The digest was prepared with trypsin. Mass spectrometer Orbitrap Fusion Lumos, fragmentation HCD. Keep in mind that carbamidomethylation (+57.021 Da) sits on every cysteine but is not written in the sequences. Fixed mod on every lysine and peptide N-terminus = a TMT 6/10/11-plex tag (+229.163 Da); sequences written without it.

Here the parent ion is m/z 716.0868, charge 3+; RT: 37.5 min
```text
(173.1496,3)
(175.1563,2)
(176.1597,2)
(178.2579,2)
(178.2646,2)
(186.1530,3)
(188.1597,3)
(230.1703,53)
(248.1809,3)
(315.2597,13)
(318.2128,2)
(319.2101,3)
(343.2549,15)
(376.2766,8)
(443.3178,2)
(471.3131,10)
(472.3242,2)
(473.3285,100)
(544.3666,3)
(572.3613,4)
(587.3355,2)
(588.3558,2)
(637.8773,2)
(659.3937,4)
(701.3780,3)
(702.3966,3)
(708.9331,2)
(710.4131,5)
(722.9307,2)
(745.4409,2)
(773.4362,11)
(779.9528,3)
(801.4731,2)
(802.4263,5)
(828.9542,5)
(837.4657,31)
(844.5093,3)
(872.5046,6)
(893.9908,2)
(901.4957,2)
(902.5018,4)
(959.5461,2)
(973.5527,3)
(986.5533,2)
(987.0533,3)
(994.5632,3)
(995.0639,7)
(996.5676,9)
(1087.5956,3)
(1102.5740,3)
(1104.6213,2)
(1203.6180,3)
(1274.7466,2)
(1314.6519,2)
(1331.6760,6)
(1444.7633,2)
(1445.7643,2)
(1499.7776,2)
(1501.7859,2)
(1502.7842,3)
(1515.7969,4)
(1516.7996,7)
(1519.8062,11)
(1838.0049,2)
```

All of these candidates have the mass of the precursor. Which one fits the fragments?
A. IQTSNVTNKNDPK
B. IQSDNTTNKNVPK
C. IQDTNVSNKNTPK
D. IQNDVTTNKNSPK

Best fit: A

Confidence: confident
Explained peaks:
376.2766	y1
473.3285	y2
588.3558	y3
702.3966	y4
1274.7466	y7
637.8773	y7^2
902.5018	y12^2
343.2549	b1
471.3131	b2
572.3613	b3
659.3937	b4
773.4362	b5
872.5046	b6
973.5527	b7
1087.5956	b8
722.9307	b9^2
779.9528	b10^2
837.4657	b11^2
893.9908	y12-NH3^2
828.9542	b11-NH3^2
315.2597	a1
443.3178	a2
544.3666	a3
745.4409	a5
844.5093	a6
710.4131	parent-NH3^3
587.3355	int. KND
701.3780	int. NKND
230.1703	whole tag